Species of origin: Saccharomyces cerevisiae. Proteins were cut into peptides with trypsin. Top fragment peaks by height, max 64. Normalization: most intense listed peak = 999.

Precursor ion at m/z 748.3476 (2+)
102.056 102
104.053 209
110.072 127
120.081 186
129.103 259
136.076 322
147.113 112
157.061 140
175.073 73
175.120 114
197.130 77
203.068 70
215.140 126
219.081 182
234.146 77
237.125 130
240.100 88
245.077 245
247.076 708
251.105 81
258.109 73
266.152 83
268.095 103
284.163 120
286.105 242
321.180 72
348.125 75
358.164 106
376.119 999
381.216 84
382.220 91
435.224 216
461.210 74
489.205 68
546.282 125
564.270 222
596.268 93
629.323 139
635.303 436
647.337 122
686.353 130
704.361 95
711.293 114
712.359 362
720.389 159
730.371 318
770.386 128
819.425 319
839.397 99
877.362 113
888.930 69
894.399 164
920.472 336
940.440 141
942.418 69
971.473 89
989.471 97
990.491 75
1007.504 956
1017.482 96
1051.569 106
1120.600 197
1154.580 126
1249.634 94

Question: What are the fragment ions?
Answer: 147.113 (y1 +K) | 234.146 (y2 +S) | 321.180 (y3 +S) | 435.224 (y4 +N) | 564.270 (y5 +E) | 635.303 (y6 +A) | 819.425 (y8 +AL) | 920.472 (y9 +T) | 1007.504 (y10 +S) | 1120.600 (y11 +I) | 1249.634 (y12 +E) | 247.076 (b2 +MD) | 376.119 (b3 +E) | 489.205 (b4 +I) | 129.103 (y1-H2O) | 730.371 (y7-H2O) | 219.081 (a2) | 348.125 (a3) | 461.210 (a4) | 157.061 (int(SS-H2O)) | 175.073 (int(SS)) | 245.077 (int(DE)) | 358.164 (int(DEI)) | 102.056 (imm. E) | 104.053 (imm. M)

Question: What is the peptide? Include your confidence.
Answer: MDEISTALAENSSK
ID confidence: almost certain

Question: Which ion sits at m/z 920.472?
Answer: m/z: 920.472 | Ion: y9 | Description: the last 9 residues (TALAENSSK), charge 1+

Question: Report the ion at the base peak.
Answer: m/z 376.119 is labelled b3, which refers to the first 3 residues (MDE), charge 1+.